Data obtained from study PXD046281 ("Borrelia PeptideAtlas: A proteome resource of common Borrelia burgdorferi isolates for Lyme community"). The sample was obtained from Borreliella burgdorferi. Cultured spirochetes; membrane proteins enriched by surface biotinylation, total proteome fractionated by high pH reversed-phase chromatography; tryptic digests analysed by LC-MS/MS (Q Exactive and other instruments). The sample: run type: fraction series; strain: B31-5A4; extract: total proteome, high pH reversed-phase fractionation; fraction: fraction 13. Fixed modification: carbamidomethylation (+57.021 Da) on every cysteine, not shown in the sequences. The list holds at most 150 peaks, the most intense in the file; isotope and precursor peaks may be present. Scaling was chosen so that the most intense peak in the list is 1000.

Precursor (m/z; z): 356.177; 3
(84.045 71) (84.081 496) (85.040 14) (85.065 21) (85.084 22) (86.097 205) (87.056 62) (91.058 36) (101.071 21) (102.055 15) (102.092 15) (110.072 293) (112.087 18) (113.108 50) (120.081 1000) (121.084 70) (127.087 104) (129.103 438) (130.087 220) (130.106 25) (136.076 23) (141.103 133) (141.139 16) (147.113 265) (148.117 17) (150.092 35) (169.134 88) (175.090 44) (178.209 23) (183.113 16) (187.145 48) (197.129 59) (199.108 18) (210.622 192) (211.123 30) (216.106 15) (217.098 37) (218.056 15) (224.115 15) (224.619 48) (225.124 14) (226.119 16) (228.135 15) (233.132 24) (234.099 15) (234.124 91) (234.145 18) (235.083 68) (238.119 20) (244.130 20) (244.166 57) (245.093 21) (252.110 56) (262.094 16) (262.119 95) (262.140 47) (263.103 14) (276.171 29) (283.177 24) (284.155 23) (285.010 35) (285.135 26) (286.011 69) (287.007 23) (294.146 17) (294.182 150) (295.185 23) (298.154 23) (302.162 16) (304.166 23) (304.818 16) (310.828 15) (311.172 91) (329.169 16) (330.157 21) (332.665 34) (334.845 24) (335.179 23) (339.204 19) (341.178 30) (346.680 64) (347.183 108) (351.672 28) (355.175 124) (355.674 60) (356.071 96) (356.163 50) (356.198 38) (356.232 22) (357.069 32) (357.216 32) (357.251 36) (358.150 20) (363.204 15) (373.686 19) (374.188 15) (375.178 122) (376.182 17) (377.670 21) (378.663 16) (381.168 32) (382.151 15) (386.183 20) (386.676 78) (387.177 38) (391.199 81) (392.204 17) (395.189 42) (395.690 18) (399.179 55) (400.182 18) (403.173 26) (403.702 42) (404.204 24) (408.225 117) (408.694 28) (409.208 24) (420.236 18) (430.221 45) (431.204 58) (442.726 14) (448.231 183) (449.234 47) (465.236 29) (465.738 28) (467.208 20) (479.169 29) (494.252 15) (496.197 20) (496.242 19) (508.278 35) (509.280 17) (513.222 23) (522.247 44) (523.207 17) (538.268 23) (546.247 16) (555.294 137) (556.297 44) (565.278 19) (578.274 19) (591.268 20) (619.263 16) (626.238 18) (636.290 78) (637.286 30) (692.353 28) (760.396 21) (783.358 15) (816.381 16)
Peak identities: 84.081 imm. K-17; 85.084 imm. K-17 M+1; 86.097 imm. L/I; 87.056 imm. N; 110.072 imm. H; 120.081 imm. F; 121.084 imm. F M+1; 129.103 y1-18; 130.087 y1-17; 130.106 y1-18 M+1; 147.113 y1; 148.117 y1 M+1; 197.129 b2-64; 224.115 int. NH-28; 228.135 int. LN; 233.132 a2; 234.124 int. FN-28; 252.110 int. NH; 262.119 int. FN; 276.171 y2-18; 285.135 int. HF; 294.182 y2; 295.185 y2 M+1; 311.172 b3-64; 330.157 b5^2+; 334.845 precursor-64^3+; 335.179 precursor-64^3+ M+1; 346.680 y5^2+; 378.663 b6-17^2+; 391.199 y3-17; 392.204 y3-17 M+1; 395.189 y6-17^2+; 395.690 y6-17^2+ M+1; 399.179 int. NHF; 400.182 int. NHF M+1; 403.702 y6^2+; 404.204 y6^2+ M+1; 408.225 y3; 448.231 b4-64; 449.234 b4-64 M+1; 513.222 int. NHFN; 538.268 y4-17; 546.247 int. HFNF; 555.294 y4; 556.297 y4 M+1; 692.353 y5
Call: M[Oxidation]LNHFNFK
Estimated confidence: confident, 99%
Mods: oxidation on M1
Chemical formula: C49H71N13O12S
Bond coverage: 6 of 7
Measured neutral mass: 1065.509 Da